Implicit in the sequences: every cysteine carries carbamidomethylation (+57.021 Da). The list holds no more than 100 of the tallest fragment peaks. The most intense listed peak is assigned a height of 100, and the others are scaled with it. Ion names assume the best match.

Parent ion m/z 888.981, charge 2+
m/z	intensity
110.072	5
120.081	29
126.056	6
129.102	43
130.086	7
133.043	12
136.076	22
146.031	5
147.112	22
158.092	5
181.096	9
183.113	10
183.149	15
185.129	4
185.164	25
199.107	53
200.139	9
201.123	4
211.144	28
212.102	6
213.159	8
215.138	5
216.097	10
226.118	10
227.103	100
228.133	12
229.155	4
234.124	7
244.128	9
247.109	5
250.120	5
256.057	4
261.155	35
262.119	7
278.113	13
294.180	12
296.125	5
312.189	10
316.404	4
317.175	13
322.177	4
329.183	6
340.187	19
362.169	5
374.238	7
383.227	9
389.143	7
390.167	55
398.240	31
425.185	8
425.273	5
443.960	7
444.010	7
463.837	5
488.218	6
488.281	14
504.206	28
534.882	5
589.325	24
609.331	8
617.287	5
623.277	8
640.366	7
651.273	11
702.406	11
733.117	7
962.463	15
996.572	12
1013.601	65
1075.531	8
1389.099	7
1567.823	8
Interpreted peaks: 147.112 is y1 | 261.155 is y2 | 374.238 is y3 | 488.281 is y4 | 589.325 is y5 | 702.406 is y6 | 1013.601 is y9 | 211.144 is b2 | 340.187 is b3 | 617.287 is b5 | 962.463 is b8 | 1075.531 is b9 | 129.102 is y1-H2O | 130.086 is y1-NH3 | 244.128 is y2-NH3 | 996.572 is y9-NH3 | 322.177 is b3-H2O | 183.149 is a2 | 312.189 is a3 | 329.183 is int(LTN) | 390.167 is int(PEY) | 425.273 is int(PTLL) | 504.206 is int(PEYN) | 640.366 is int(PTLLTN) | 651.273 is int(PEYNF) | 120.081 is Imm-F | 136.076 is Imm-Y
Plausible peptides:
1. IPEYNFPTLLTNLNK (prob. 99%)
Modifications: none | Chemical formula: C83H129N19O24 | Theoretical neutral mass: 1775.9458 Da | Cleavages seen: 11 of 14 | Protein: RND family transporter (FUT82_07075, A0A0B7GWM8) | Protein positions: 602-616 | Observed mass: 1775.947 Da | Order not shown by the fragments: I1-P2, Y4-N5, P7-T8

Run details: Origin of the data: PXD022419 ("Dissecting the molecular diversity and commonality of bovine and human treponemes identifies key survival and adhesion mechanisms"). Sample conditions: material: cell pellet. Proteolysis was carried out with trypsin. The mass spectrometer was Q Exactive.